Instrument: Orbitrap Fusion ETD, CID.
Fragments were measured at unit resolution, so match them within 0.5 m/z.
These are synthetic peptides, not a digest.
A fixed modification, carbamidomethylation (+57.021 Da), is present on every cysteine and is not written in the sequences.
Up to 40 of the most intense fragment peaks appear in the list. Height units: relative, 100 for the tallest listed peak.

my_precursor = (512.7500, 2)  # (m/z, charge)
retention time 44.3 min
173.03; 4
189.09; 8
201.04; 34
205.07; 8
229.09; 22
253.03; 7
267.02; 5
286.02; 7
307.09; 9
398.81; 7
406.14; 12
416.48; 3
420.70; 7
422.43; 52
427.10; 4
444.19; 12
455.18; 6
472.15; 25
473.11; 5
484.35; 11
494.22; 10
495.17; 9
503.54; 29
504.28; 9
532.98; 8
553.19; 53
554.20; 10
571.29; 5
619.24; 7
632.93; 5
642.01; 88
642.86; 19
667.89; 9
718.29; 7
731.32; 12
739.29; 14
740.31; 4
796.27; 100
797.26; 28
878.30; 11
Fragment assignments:
201.04 a2
229.09 b2
286.02 b3
307.09 y2
398.81 y6²⁺
406.14 y3
444.19 a4
472.15 b4
473.11 b4 13C
503.54 parent-H2O²⁺
553.19 y4
554.20 y4 13C
619.24 b5
718.29 b6
739.29 y5
740.31 y5 13C
796.27 y6
797.26 y6 13C
878.30 b7
ID: DLGWFVCK (near certain)
Molecular formula: C48H69N11O12S | Calculated mass: 1023.4848 Da | Matched intensity: 58% | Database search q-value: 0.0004 | Order not shown by the fragments: D1-L2